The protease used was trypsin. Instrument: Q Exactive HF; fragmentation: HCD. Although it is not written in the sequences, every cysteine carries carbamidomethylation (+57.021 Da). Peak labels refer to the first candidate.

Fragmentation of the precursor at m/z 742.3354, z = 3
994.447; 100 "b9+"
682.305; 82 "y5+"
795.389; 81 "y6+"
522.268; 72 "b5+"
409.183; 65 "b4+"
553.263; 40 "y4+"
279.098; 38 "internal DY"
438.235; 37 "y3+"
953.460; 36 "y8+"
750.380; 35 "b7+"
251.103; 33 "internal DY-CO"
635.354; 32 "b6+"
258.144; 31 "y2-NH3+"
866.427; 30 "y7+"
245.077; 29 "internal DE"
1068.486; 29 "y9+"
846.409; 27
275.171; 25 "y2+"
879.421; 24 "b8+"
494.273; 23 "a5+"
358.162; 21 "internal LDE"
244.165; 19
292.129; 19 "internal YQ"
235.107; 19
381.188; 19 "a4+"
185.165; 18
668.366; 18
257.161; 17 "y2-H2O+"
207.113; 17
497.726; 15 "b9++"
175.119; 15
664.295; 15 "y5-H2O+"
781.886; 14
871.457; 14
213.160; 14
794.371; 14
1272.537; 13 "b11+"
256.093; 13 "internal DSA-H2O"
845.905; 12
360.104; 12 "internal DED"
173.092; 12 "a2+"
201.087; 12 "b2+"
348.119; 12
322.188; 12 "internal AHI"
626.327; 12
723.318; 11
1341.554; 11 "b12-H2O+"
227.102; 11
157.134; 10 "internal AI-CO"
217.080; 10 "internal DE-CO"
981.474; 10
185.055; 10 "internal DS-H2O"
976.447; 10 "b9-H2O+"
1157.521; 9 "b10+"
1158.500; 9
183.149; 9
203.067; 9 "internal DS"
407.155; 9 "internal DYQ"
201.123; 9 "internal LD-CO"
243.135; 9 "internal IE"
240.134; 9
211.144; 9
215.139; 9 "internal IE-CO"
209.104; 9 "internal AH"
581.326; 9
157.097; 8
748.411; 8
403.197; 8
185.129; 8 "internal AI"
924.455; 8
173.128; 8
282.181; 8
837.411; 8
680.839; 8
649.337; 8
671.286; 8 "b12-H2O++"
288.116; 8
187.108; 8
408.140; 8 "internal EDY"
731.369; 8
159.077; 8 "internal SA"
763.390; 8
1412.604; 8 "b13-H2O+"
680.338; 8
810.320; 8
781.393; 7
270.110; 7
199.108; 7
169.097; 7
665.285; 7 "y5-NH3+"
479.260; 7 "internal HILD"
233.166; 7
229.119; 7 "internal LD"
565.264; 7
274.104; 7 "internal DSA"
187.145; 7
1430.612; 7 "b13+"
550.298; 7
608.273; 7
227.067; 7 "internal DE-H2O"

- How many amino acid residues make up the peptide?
  Length: 19 residues.

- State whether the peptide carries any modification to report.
  No modification to report.

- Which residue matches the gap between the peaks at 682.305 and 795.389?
  Gap of 113.084 observed, consistent with residue mass 113.084 for leucine or isoleucine (L/I).

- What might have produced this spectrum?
  AEAHILDEDYDSAIEDYQK
Certainty: very strong, 99%

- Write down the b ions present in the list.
  b2, b4, b5, b6, b7, b8, b9, b10, b11 and b13.